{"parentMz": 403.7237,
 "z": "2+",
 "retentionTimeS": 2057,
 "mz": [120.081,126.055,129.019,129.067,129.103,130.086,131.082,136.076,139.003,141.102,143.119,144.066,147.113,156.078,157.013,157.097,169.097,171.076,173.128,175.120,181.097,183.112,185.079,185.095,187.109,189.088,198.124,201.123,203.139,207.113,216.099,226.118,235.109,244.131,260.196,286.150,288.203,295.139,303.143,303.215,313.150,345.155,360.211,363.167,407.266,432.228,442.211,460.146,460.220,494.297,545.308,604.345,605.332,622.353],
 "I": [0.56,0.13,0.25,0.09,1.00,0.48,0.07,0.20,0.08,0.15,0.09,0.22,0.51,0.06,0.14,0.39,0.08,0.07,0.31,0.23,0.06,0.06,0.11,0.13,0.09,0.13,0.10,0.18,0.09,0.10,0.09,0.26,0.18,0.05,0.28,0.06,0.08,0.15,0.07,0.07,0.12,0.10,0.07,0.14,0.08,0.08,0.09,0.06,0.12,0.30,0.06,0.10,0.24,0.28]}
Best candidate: SPQSFLK
Match probability: 0.99
Precursor mass error: -0.7 ppm
Share of listed intensity explained: 54%
Bonds covered: 6 of 6
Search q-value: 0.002
Fragment ions: 147.113 = y_1, 260.196 = y_2, 407.266 = y_3, 494.297 = y_4, 622.353 = y_5, 360.211 = y_6^2+, 185.095 = b_2, 313.150 = b_3, 129.103 = y_1-H2O, 130.086 = y_1-NH3, 604.345 = y_5-H2O, 605.332 = y_5-NH3, 295.139 = b_3-H2O, 157.097 = a_2, 345.155 = internal-QSF-H2O, 363.167 = internal-QSF, 460.220 = internal-PQSF, 120.081 = Imm-F

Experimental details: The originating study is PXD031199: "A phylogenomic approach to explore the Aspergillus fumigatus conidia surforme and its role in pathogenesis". Conditions of this sample: material: conidial surface peptides (trypsin shaving); medium: potato dextrose agar. The protease here was trypsin. Spectra from Q Exactive HF.